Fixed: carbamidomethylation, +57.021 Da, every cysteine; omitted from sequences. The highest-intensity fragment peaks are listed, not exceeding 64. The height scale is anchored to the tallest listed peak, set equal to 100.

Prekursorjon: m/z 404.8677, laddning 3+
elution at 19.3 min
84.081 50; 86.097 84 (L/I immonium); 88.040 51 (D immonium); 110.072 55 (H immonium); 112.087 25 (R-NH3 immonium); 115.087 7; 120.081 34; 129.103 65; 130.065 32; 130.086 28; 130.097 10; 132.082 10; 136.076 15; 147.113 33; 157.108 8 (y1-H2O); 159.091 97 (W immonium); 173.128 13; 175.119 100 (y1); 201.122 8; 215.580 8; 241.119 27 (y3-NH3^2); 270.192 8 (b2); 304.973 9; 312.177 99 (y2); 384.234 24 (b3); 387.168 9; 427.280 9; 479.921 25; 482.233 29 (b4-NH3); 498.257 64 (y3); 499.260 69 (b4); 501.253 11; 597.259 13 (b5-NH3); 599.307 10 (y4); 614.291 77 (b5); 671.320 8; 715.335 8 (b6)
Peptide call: RLNDDTWHR
Reliability: 99%
Other contenders: nothing close
Elemental formula: C51H77N19O16
Monoisotopic mass: 1211.5796 Da
Error: +1.4 ppm
Explained intensity: 69%
Observed mass: 1211.581 Da
Order not shown by the fragments: R1-L2

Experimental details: The analysed material came from Dreissena polymorpha. Enzyme: trypsin. MS instrument: Q Exactive HF.